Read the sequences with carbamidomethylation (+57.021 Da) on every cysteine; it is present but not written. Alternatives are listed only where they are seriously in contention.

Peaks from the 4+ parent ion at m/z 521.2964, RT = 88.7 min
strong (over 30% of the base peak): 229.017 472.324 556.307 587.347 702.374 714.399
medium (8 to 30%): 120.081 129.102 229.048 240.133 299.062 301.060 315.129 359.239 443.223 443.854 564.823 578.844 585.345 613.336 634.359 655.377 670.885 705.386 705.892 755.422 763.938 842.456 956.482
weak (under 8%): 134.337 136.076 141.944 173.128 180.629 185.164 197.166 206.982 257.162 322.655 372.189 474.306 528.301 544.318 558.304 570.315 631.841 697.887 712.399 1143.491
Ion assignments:
- 359.239: y3 +RAL
- 472.324: y4 +L
- 587.347: y5 +D
- 702.374: y6 +D
- 670.885: y11^2+
- 714.399: y12^2+ +S
- 763.938: y13^2+ +V
- 257.162: b2 +KQ
- 372.189: b3 +D
- 443.223: b4 +A
- 556.307: b5 +L
- 655.377: b6 +V
- 634.359: b11^2+
- 570.315: y5-NH3
- 705.386: y12-H2O^2+
- 705.892: y12-NH3^2+
- 755.422: y13-NH3^2+
- 240.133: b2-NH3
- 120.081: b2-H2O^2+
- 315.129: int. QDA
Top candidate: KQDALVSLRQQLDDLRAL (99%)
Mods: none
Elemental formula: C89H156N28O29
Matched intensity: 66%
Bonds covered: 11 of 17
Protein: Protein RUFY3 (RUFY3, Q7L099)
Protein positions: 387-404
Organism: Homo sapiens
Residues the ladder does not order: K1-Q2, L8-Q11, R16-L18

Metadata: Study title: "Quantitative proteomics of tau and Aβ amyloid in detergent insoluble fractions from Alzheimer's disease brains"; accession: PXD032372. This sample is of Homo sapiens origin. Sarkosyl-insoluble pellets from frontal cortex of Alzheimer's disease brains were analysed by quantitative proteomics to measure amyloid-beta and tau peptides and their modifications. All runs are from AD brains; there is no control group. Experimental condition: material: frontal cortex; clinical group: Alzheimer's disease. Protease for the digest: Lys-N. Run on Orbitrap Eclipse, fragmented with HCD.